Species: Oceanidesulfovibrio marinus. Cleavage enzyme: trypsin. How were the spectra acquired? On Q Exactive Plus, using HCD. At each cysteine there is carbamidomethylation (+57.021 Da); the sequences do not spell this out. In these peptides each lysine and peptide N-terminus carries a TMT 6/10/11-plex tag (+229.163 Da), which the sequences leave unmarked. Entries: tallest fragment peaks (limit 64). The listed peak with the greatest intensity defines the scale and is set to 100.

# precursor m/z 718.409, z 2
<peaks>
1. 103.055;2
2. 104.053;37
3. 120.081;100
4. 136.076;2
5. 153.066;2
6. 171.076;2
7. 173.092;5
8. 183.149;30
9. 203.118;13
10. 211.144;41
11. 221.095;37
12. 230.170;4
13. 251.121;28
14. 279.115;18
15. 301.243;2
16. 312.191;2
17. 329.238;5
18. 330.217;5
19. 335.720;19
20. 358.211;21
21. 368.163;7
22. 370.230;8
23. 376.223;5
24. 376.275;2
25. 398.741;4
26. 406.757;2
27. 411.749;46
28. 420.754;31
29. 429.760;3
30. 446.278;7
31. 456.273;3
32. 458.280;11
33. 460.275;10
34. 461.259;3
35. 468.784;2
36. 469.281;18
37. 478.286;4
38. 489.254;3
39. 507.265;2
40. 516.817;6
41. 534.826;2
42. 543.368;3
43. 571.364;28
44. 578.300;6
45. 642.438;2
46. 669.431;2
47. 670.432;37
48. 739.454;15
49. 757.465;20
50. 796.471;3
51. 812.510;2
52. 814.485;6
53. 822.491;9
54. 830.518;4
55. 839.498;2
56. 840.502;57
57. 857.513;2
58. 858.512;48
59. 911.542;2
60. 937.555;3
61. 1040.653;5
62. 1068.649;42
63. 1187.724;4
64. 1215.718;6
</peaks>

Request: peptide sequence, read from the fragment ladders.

The precursor has m/z 718.409 and charge 2+, which gives a neutral mass of 1434.803 Da.

Reading the y ions from the C-terminus, with water plus a proton (19.018) as the start:
y2 221.095: +202.077 = maybe A + M, or D + S, or T + T; order not shown
y3 368.163: +147.068 = F
y5 578.300: +210.137 = maybe L/I + P; order not shown
Delta mass, final y ion to intact peptide (MH+): 857.51 = an unresolved gap

b series read N-terminus first; origin at a proton (1.007):
b1 329.238: +328.231 = V with the terminal +229.16
b2 458.280: +129.042 = E
b3 571.364: +113.084 = L/I
b4 670.432: +99.068 = V
b5 757.465: +87.033 = S
b6 858.512: +101.047 = T
b8 1068.649: +210.137 = maybe L/I + P; order not shown
b9 1215.718: +147.069 = F
The whole peptide (MH+ - H2O) lies 202.08 above the last b ion, matching maybe A + M, or T + T; order not shown

Putting the steps together: VELVST(210.137 Da)F(202.077 Da). This is not a full sequence. I and L are not distinguished.

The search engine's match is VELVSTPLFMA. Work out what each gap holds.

Gap 210.137 -> PL (210.137)
Gap 202.077 -> MA (202.078)
Total: 1434.800 Da calculated, 1434.803 Da from the precursor.

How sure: 0.99
Peak assignments: {"104.05": "Imm-M", "120.08": "Imm-F", "183.15": "int(PL-28)", "211.14": "int(PL)", "221.10": "y2", "230.17": "intact tag", "251.12": "int(FM-28)", "279.12": "int(FM)", "301.24": "a1", "312.19": "int(TPL)", "329.24": "b1", "358.21": "int(PLF)", "368.16": "y3", "458.28": "b2", "489.25": "int(PLFM)", "543.37": "a3", "571.36": "b3", "578.30": "y5", "642.44": "a4", "670.43": "b4", "739.45": "b5-18", "757.47": "b5", "830.52": "a6", "840.50": "b6-18", "858.51": "b6", "937.56": "b7-18", "1040.65": "a8", "1068.65": "b8", "1187.72": "a9", "1215.72": "b9"}